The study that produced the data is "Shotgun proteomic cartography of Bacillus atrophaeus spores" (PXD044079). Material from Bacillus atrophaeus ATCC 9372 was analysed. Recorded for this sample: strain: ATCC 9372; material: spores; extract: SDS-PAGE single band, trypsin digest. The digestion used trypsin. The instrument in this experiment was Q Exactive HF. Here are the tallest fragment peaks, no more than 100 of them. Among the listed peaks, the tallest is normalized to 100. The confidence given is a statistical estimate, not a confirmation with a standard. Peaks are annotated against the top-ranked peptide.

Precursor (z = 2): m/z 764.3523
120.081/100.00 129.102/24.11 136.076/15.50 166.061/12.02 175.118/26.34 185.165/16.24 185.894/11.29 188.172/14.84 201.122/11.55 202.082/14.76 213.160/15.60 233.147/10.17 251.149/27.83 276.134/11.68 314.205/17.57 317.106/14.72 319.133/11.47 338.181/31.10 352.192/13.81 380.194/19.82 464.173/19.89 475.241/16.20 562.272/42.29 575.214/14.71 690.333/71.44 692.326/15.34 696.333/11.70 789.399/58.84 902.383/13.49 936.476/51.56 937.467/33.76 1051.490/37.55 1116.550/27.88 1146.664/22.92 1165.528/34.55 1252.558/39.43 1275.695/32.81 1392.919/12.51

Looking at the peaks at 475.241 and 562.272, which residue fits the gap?
The spacing comes out at 87.031. That corresponds to serine (S), residue mass 87.032.

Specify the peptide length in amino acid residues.
Residue count: 13.

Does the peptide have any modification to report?
No modifications to list.

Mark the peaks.
120.081 imm F | 136.076 imm Y | 175.118 y1 | 202.082 internal-SN | 276.134 b3 | 317.106 internal-SND | 338.181 y2 | 464.173 internal-FSND | 475.241 y3 | 562.272 y4 | 575.214 b6-NH3 | 690.333 y5 | 789.399 y6 | 936.476 y7 | 1051.490 y8 | 1165.528 y9 | 1252.558 y10

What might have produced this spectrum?
AGFSNDFVQSHYR (confidence 99%)

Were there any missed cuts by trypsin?
None present.

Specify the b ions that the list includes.
b3.

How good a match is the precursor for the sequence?
The expected m/z is 764.3524, making the error -0.1 ppm.